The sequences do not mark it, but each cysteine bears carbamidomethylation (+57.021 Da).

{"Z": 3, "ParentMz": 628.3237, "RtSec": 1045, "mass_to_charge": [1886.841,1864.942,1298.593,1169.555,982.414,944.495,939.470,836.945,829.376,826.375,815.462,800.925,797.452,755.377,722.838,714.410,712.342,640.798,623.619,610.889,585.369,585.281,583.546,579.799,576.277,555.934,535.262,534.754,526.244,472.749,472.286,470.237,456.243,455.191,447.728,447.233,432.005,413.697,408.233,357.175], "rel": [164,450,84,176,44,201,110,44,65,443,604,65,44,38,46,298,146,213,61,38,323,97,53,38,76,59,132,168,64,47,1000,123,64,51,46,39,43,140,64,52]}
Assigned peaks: y4 472.286, y5 +I 585.369, y6 +E 714.410, y7 +T 815.462, y7++ 408.233, y8 +E 944.495, y8++ 472.749, b8 826.375, b8++ 413.697, b9 +L 939.470, b9++ 470.237, b10++ +E 534.754, b11 +T 1169.555, b11++ 585.281, b12 +E 1298.593, y7-H2O 797.452, b10-NH3++ 526.244, b11-H2O++ 576.277, b12-H2O++ 640.798, internal-GADL 357.175
Top candidate: FHAINGADLETEIPVTR 90%
PTMs: none
Chemical formula: C83H131N23O27
Monoisotopic mass: 1881.9585 Da
Precursor mass error: -4.9 ppm
Share of listed intensity explained: 72%
Bond coverage: 6 of 16
Source protein: 2-C-methyl-D-erythritol 4-phosphate cytidylyltransferase (ispD, A0AAP8NMG9)
Position in protein: 57-73
Protein's organism: Akkermansia muciniphila
Precursor neutral mass: 1881.949 Da
Order not shown by the fragments: F1-D8, P14-R17

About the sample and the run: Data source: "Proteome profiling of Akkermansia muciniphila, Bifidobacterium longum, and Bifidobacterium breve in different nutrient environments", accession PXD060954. The sample is from Akkermansia muciniphila ATCC BAA-835. Experimental condition: strain: ATCC BAA-835; treatment: monoculture; medium: BHI base medium; material: cell pellet; time: 24 h. Proteolytic enzyme: trypsin. Instrument | timsTOF Pro.